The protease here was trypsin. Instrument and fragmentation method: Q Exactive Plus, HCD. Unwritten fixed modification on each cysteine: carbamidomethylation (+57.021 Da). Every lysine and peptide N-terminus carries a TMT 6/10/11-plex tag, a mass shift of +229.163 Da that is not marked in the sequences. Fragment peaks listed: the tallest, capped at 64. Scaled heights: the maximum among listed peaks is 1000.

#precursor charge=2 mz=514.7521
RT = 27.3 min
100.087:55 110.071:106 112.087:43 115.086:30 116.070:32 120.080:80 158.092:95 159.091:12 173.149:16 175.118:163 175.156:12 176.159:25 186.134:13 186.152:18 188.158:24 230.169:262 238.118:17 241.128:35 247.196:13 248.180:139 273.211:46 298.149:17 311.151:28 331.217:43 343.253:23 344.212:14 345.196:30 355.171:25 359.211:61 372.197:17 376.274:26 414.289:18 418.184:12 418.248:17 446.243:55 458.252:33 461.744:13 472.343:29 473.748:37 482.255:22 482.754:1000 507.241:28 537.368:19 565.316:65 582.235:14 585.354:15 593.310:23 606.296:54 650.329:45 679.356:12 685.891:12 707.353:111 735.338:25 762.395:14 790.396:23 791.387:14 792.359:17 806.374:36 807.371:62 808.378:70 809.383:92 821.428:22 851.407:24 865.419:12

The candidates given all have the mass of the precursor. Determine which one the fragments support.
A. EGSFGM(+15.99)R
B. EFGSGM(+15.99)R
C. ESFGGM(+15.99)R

Which one? C, ESFGGM(+15.99)R. Matched b and y ions per candidate: 4 for A, 4 for B and 6 for C.

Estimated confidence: 99%
Peaks accounted for: {"175.118": "y1", "359.211": "b1", "446.243": "b2", "593.310": "b3", "650.329": "b4", "707.353": "b5", "158.092": "y1-NH3", "372.197": "y4-CH4SO", "418.184": "y4-H2O", "606.296": "y6-CH4SO", "331.217": "a1", "418.248": "a2", "565.316": "a3", "679.356": "a5", "482.754": "p-CH4SO(2+)", "112.087": "Imm-R-NH3", "120.080": "Imm-F", "230.169": "intact tag"}